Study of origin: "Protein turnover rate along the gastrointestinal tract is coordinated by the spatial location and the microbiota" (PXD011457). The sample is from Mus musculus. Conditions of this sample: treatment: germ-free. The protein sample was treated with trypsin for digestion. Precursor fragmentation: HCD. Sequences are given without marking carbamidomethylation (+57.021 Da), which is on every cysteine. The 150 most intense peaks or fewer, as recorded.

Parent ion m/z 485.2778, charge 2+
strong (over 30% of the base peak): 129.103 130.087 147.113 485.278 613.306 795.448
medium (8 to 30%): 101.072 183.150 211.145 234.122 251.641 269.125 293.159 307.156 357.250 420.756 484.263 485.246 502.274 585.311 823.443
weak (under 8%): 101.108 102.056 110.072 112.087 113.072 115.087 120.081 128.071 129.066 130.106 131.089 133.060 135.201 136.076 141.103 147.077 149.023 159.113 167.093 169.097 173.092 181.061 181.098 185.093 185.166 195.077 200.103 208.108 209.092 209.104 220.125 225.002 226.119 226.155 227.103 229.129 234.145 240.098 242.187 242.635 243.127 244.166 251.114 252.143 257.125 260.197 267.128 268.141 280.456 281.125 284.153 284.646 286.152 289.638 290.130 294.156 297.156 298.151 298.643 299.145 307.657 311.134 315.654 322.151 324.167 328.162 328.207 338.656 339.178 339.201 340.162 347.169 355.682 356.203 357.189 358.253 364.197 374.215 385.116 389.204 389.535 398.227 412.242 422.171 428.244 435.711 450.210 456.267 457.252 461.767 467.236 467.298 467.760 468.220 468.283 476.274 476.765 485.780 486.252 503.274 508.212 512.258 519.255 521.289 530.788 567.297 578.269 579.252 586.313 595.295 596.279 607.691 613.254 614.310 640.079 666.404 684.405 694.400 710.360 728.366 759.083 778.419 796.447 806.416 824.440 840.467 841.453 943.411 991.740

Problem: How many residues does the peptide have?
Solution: Length: 8 residues.

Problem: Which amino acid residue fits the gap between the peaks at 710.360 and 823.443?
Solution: Subtraction gives 113.083, which matches the residue mass of leucine or isoleucine (L/I) (113.084).

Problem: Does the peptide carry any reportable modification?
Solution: The answer is no.

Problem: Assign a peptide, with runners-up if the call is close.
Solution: ERAQQPLK (almost certain)

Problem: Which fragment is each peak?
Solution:
  101.07 immonium Q
  101.11 immonium K
  102.06 a1
  112.09 immonium R-NH3
  129.10 y1-H2O
  130.09 y1-NH3
  130.11 y1-H2O isotope
  131.09 y1-NH3 isotope
  147.11 y1
  183.15 PL-CO internal
  200.10 AQ internal
  211.15 PL internal
  226.12 QP internal
  229.13 QQ-CO internal
  234.12 b4-H2O(2+)
  242.19 y2-H2O
  243.13 b4(2+)
  257.13 QQ internal
  260.20 y2
  268.14 b2-H2O
  269.13 b2-NH3
  286.15 b2
  298.15 b5-H2O(2+)
  298.64 b5-NH3(2+)
  299.15 b5-NH3(2+) isotope
  307.16 b5(2+)
  307.66 b5(2+) isotope
  328.16 AQQ internal
  339.18 b3-H2O
  339.20 QPL internal
  340.16 b3-NH3
  347.17 b6-NH3(2+)
  355.68 b6(2+)
  356.20 RAQ internal
  357.19 b3
  357.25 y3
  358.25 y3 isotope
  412.24 y7-NH3(2+)
  420.76 y7(2+)
  467.24 b4-H2O
  467.30 y4-H2O
  468.22 b4-NH3
  468.28 y4-NH3
  476.27 p-H2O(2+)
  476.77 p-NH3(2+)
  484.26 RAQQ internal
  485.28 p(2+)
  485.78 p(2+) isotope
  585.31 a5
  586.31 a5 isotope
  595.30 b5-H2O
  596.28 b5-NH3
  613.31 b5
  614.31 b5 isotope
  684.41 y6
  710.36 b6
  795.45 a7
  796.45 a7 isotope
  806.42 b7-NH3
  823.44 b7
  824.44 b7 isotope

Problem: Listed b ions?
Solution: b2, b3, b4, b5, b6 and b7.

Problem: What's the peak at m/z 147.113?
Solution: m/z 147.113 corresponds to y1, i.e. the last residue (K), charge 1+.